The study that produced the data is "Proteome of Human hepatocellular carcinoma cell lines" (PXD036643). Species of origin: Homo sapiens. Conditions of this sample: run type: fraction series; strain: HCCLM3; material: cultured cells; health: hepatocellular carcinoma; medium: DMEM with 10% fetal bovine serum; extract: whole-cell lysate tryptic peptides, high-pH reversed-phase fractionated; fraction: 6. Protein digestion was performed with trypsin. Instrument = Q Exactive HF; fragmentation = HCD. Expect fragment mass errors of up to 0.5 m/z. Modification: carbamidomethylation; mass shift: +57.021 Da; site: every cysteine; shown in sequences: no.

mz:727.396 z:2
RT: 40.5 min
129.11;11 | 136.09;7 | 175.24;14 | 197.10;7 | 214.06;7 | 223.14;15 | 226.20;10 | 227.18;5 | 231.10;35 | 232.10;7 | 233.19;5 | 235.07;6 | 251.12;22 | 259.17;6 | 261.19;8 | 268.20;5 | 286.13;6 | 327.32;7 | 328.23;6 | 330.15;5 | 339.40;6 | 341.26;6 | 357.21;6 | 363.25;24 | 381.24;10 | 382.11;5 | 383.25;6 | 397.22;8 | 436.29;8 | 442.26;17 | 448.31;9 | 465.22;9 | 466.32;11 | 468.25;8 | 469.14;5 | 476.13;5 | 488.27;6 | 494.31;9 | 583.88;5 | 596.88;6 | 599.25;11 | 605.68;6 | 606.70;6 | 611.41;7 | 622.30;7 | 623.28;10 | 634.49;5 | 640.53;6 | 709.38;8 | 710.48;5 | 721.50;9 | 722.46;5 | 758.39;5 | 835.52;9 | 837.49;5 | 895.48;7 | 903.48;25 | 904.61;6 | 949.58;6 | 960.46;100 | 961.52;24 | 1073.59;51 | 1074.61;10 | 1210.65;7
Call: DKHLGPATAFLQR (very strong)
Theoretical neutral mass: 1452.7837 Da | Protein: Protocadherin Fat 1 (FAT1, Q14517) | Location: 4218-4230 | Species: Homo sapiens | Observed mass: 1452.777 Da
Peak assignments: {"175.24": "y1", "226.20": "b2-18", "286.13": "y2-17", "363.25": "b3-18", "381.24": "b3", "466.32": "a4", "494.31": "b4", "634.49": "y5", "903.48": "y8", "904.61": "y8 iso1", "960.46": "y9", "961.52": "y9 iso1", "1073.59": "y10", "1074.61": "y10 iso1", "1210.65": "y11"}